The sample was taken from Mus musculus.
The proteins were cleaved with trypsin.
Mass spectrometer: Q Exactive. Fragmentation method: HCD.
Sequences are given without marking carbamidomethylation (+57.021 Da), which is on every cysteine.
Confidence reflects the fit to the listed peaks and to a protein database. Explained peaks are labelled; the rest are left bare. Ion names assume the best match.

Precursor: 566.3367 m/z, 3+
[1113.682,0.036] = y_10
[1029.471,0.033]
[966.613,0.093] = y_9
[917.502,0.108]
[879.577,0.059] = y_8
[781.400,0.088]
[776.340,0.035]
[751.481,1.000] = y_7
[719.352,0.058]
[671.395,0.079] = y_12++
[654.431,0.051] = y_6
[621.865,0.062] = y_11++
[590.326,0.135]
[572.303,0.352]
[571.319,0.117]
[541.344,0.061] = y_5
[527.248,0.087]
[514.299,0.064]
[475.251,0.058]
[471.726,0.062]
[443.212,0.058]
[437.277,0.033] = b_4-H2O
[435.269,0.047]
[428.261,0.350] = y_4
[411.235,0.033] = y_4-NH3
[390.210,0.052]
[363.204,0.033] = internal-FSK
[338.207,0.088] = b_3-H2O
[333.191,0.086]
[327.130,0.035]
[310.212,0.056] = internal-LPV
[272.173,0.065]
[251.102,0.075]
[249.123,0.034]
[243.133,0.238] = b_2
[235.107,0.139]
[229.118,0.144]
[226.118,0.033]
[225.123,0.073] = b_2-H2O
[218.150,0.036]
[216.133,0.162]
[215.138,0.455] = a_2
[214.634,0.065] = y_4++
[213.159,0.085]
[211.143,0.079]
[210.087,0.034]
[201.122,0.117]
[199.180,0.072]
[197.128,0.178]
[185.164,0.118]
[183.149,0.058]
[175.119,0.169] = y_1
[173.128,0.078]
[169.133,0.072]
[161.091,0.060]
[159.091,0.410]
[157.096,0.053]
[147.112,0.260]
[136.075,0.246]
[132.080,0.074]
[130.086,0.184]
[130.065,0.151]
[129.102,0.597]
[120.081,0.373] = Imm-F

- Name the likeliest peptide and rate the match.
  ELIVEFSKPLLPVGR, 99%